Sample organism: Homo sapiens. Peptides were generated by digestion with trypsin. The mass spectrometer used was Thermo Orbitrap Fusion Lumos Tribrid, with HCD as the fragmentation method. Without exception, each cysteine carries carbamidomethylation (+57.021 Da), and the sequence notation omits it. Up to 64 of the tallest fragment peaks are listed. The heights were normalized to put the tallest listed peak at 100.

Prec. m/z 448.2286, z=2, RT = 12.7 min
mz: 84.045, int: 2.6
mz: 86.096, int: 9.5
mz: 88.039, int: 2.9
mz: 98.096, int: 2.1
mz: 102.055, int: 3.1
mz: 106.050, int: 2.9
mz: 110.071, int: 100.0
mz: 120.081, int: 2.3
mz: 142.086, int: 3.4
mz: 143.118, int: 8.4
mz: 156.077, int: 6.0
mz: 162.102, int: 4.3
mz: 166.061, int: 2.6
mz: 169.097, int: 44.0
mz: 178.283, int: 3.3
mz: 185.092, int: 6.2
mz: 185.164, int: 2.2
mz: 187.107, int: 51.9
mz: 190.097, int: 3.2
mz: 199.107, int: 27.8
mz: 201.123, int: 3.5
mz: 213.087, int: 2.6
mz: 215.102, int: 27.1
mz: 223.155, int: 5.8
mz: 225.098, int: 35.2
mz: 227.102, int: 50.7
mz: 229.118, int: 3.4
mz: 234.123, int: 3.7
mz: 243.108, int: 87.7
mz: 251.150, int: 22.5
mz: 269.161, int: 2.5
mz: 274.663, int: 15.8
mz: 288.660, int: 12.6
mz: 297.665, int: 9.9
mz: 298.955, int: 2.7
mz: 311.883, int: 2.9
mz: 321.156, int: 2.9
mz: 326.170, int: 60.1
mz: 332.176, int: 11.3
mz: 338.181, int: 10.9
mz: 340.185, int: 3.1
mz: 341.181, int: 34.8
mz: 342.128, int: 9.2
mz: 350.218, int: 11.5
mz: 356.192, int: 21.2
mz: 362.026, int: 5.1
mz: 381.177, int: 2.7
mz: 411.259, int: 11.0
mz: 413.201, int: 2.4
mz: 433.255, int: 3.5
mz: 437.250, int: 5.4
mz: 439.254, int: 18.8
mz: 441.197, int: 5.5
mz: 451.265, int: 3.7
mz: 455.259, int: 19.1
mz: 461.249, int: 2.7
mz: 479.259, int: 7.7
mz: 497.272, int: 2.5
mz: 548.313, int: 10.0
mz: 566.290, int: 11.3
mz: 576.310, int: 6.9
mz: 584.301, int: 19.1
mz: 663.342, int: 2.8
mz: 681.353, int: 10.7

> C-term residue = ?
Serine (S)

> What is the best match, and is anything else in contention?
VDPEVLHS
Estimated confidence: 0.99

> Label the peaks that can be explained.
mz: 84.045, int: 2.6 imm E-H2O
mz: 86.096, int: 9.5 imm L/I
mz: 88.039, int: 2.9 y(1)-H2O
mz: 98.096, int: 2.1 none
mz: 102.055, int: 3.1 imm E
mz: 106.050, int: 2.9 y(1)
mz: 110.071, int: 100.0 imm H
mz: 120.081, int: 2.3 none
mz: 142.086, int: 3.4 none
mz: 143.118, int: 8.4 none
mz: 156.077, int: 6.0 none
mz: 162.102, int: 4.3 none
mz: 166.061, int: 2.6 none
mz: 169.097, int: 44.0 none
mz: 178.283, int: 3.3 none
mz: 185.092, int: 6.2 int DP-CO
mz: 185.164, int: 2.2 none
mz: 187.107, int: 51.9 a(2)
mz: 190.097, int: 3.2 none
mz: 199.107, int: 27.8 int PE-CO
mz: 201.123, int: 3.5 int EV-CO
mz: 213.087, int: 2.6 int DP
mz: 215.102, int: 27.1 b(2)
mz: 223.155, int: 5.8 int LH-CO
mz: 225.098, int: 35.2 y(2)-H2O
mz: 227.102, int: 50.7 int PE
mz: 229.118, int: 3.4 int EV
mz: 234.123, int: 3.7 none
mz: 243.108, int: 87.7 y(2)
mz: 251.150, int: 22.5 int LH
mz: 269.161, int: 2.5 none
mz: 274.663, int: 15.8 none
mz: 288.660, int: 12.6 none
mz: 297.665, int: 9.9 none
mz: 298.955, int: 2.7 none
mz: 311.883, int: 2.9 none
mz: 321.156, int: 2.9 none
mz: 326.170, int: 60.1 int PEV
mz: 332.176, int: 11.3 y(6)-H2O(2+)
mz: 338.181, int: 10.9 y(3)-H2O
mz: 340.185, int: 3.1 none
mz: 341.181, int: 34.8 y(6)(2+)
mz: 342.128, int: 9.2 int DPE
mz: 350.218, int: 11.5 int VLH
mz: 356.192, int: 21.2 y(3)
mz: 362.026, int: 5.1 none
mz: 381.177, int: 2.7 none
mz: 411.259, int: 11.0 none
mz: 413.201, int: 2.4 a(4)
mz: 433.255, int: 3.5 none
mz: 437.250, int: 5.4 y(4)-H2O
mz: 439.254, int: 18.8 int PEVL
mz: 441.197, int: 5.5 b(4)
mz: 451.265, int: 3.7 none
mz: 455.259, int: 19.1 y(4)
mz: 461.249, int: 2.7 none
mz: 479.259, int: 7.7 int EVLH
mz: 497.272, int: 2.5 none
mz: 548.313, int: 10.0 none
mz: 566.290, int: 11.3 y(5)-H2O
mz: 576.310, int: 6.9 int PEVLH
mz: 584.301, int: 19.1 y(5)
mz: 663.342, int: 2.8 y(6)-H2O
mz: 681.353, int: 10.7 y(6)

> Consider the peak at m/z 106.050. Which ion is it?
The ion at m/z 106.050 is y(1), corresponding to the last residue (S), charge 1+.